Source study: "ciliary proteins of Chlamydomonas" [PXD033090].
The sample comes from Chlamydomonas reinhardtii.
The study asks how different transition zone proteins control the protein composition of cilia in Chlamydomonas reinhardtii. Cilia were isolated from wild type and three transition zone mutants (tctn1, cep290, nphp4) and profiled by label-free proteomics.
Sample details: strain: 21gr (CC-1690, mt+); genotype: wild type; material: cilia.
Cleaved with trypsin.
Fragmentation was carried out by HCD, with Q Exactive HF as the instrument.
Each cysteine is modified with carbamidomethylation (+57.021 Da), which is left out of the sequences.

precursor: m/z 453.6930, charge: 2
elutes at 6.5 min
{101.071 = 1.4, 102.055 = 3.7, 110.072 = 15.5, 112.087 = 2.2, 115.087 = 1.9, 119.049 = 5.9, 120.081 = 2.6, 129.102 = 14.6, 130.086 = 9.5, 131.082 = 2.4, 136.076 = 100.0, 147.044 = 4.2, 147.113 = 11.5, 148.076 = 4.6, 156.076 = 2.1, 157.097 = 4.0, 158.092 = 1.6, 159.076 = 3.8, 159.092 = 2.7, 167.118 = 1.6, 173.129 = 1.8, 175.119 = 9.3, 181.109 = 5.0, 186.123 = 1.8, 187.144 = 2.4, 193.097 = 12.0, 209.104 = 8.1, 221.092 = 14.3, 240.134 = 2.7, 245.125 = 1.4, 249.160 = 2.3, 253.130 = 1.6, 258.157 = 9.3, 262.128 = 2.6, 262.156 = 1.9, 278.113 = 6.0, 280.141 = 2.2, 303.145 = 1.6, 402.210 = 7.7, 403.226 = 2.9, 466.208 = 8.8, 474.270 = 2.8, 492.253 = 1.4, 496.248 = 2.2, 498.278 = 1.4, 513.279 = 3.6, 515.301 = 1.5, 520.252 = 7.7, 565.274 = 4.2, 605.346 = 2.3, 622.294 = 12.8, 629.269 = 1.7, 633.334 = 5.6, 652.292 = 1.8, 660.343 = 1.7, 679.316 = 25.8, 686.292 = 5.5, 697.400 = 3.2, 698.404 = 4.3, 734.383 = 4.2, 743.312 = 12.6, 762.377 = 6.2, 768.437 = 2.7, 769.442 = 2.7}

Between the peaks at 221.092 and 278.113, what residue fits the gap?
The interval measures 57.021 and matches glycine (G), residue mass 57.021.

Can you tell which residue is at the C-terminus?
R, that is, arginine.

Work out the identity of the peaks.
R-NH3 immonium = 112.087, Y immonium = 136.076, y1-NH3 = 158.092, y1 = 175.119, a2 = 193.097, b2 = 221.092, y2-NH3 = 245.125, b3 = 278.113, y4-CH4SO = 402.210, y4 = 466.208, y5-CH4SO = 565.274, y6-CH4SO = 622.294, y5 = 629.269, y7-CH4SO = 679.316, y6 = 686.292, y7 = 743.312

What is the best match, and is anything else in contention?
YGGYGM[+15.9949]SR (very strong, 99%)
Further peaks fit a co-eluting peptide: HAALPPGSR (2+, m/z 453.25): b2 = 209.104, b3 = 280.141, y5 = 513.279, y7 = 697.400, y8 = 768.437